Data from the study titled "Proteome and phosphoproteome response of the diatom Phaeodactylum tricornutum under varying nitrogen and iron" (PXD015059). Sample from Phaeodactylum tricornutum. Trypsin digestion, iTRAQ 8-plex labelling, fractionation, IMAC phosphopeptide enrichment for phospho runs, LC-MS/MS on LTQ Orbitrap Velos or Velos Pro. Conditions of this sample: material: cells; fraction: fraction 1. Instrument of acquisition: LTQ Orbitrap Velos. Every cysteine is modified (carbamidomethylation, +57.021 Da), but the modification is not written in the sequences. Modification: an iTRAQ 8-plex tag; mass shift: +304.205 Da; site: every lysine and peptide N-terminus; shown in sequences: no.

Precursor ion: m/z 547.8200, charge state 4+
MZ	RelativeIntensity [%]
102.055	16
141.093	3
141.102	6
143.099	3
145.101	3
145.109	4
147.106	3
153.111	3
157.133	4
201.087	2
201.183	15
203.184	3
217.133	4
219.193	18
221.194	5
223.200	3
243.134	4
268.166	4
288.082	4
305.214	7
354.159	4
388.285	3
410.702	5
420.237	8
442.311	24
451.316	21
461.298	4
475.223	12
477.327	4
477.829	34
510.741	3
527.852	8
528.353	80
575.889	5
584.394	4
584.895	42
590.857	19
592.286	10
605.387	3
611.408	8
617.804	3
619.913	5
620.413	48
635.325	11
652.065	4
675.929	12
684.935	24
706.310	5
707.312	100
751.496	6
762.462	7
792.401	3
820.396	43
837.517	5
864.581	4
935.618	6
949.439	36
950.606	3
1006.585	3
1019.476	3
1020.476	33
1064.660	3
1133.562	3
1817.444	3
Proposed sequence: DGDDLEALTAKK (confidence 99%)
PTMs: only the fixed ones | Error: -0.3 ppm | Bond coverage: 10 of 11 | Neutral mass: 2187.251 Da | Residues whose order the peaks leave open: G2-D3
Fragment ions: 102.055 immonium E, 201.087 internal EA, 243.134 internal LE, 288.082 internal GDD, 305.214 tag ion, 420.237 b1, 442.311 y2++, 451.316 y1, 477.829 y3++, 528.353 y4++, 575.889 y5-H2O++, 584.895 y5++, 592.286 b3, 605.387 internal TAK, 611.408 y6-H2O++, 620.413 y6++, 675.929 y7-H2O++, 684.935 y7++, 707.312 b4, 792.401 a5, 820.396 b5, 949.439 b6, 1020.476 b7, 1133.562 b8